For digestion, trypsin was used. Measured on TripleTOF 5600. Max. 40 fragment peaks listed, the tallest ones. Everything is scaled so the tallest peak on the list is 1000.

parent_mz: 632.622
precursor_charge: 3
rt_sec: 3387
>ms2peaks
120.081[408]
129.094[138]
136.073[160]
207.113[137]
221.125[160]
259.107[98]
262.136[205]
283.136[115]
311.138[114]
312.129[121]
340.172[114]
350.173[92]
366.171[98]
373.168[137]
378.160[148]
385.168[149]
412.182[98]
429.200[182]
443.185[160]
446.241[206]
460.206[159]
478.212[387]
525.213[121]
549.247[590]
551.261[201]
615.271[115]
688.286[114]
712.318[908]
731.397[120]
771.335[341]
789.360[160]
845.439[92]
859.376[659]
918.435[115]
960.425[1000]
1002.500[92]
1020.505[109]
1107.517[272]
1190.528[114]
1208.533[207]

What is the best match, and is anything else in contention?
AGSNVMQTFTFYASEDK - 99%

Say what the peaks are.
120.081: imm. F | 136.073: imm. Y | 262.136: y2+ | 311.138: internal FY | 312.129: b4-H2O+ | 373.168: y3-H2O+ | 412.182: b5-NH3+ | 429.200: b5+ | 460.206: y4-H2O+ | 478.212: y4+ | 549.247: y5+ | 712.318: y6+ | 771.335: b8-H2O+ | 789.360: b8+ | 859.376: y7+ | 960.425: y8+ | 1107.517: y9+ | 1190.528: y10-H2O+ | 1208.533: y10+